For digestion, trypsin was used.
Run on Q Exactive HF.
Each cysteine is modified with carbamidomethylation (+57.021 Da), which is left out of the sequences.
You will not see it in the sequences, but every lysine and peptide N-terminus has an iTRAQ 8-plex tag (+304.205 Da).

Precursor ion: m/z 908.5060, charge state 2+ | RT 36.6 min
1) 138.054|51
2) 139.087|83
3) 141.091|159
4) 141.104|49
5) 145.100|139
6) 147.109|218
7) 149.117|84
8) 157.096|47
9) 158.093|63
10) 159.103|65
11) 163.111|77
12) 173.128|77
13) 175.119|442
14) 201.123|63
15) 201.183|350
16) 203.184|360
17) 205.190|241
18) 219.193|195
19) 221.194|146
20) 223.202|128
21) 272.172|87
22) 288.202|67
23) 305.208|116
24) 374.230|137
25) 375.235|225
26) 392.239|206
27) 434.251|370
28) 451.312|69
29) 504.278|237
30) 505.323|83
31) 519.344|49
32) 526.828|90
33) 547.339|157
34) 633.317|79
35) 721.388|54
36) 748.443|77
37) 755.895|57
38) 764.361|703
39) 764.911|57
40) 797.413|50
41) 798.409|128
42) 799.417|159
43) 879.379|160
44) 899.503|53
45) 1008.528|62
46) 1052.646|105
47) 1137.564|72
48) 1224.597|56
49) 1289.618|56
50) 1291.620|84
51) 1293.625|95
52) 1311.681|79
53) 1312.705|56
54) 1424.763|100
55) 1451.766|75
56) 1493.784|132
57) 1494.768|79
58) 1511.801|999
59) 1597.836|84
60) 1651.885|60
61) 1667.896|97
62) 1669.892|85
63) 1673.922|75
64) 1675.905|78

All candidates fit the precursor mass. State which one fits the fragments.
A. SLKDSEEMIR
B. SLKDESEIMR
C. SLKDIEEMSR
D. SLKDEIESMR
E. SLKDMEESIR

Choice E, SLKDMEESIR. Looking at matched b and y ions, we get 10 for A, 8 for B, 8 for C, 8 for D and 14 for E.

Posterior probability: 99%
Fragment ions:
  1511.801 b8-NH3+
  764.361 y6+
  175.119 y1+
  504.278 y4+
  375.235 y3+
  392.239 b1+
  879.379 y7+
  1052.646 b4+
  1424.763 y9+
  505.323 b2+
  633.317 y5+
  1311.681 y8+
  173.128 SI-CO internal
  288.202 y2+
  158.093 y1-NH3+
  201.123 SI internal
  755.895 b8-H2O++
  764.911 b8++
  721.388 b7++
  899.503 prec-H2O++